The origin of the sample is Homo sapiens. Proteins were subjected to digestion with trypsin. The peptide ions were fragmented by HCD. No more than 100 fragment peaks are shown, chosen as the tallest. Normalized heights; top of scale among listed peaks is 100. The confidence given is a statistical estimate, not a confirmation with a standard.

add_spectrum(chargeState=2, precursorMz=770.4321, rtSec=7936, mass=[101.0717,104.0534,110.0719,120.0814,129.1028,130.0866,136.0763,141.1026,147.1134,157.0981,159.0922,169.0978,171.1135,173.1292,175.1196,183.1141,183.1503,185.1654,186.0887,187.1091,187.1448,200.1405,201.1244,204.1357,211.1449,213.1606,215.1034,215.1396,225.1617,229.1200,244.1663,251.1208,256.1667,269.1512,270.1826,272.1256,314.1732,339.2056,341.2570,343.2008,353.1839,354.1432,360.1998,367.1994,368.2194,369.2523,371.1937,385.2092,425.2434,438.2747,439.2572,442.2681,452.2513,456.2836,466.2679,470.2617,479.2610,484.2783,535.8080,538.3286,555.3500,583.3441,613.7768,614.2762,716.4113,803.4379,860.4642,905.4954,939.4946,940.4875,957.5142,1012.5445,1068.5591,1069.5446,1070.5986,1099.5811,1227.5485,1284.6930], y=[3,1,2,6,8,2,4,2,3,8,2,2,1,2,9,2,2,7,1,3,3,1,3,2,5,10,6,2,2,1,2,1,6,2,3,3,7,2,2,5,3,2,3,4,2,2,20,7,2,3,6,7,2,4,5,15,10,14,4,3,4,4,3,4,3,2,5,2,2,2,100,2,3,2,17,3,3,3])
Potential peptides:
  GVVN(deam)VLPGSGSLVGQR	very high, 99%
Modifications: deamidation on N4 | Calculated monoisotopic mass: 1538.8417 Da | Precursor error: +5.2 ppm | Matched intensity: 71% | Bond coverage: 10 of 15 | Species: Homo sapiens | Precursor neutral mass: 1538.850 Da
What each peak is: 101.0717 immonium Q, 129.1028 a2, 157.0981 b2, 173.1292 internal SL-28, 175.1196 y1, 183.1141 internal SL-18, 183.1503 internal LP-28, 185.1654 internal VL-28, 186.0887 internal GQ, 187.1091 internal VN(deam)-28, 201.1244 internal SL, 211.1449 internal LP, 213.1606 internal VL, 215.1034 internal VN(deam), 256.1667 b3, 270.1826 internal LVG, 314.1732 internal VVN(deam), 343.2008 a4, 353.1839 b4-18, 360.1998 y3, 371.1937 b4, 425.2434 internal N(deam)VLP, 442.2681 a5, 452.2513 b5-18, 470.2617 b5, 479.2610 y10^2, 535.8080 y11^2, 555.3500 a6, 583.3441 b6, 716.4113 y7, 803.4379 y8, 860.4642 y9, 939.4946 y10-18, 940.4875 y10-17, 957.5142 y10, 1070.5986 y11, 1284.6930 y13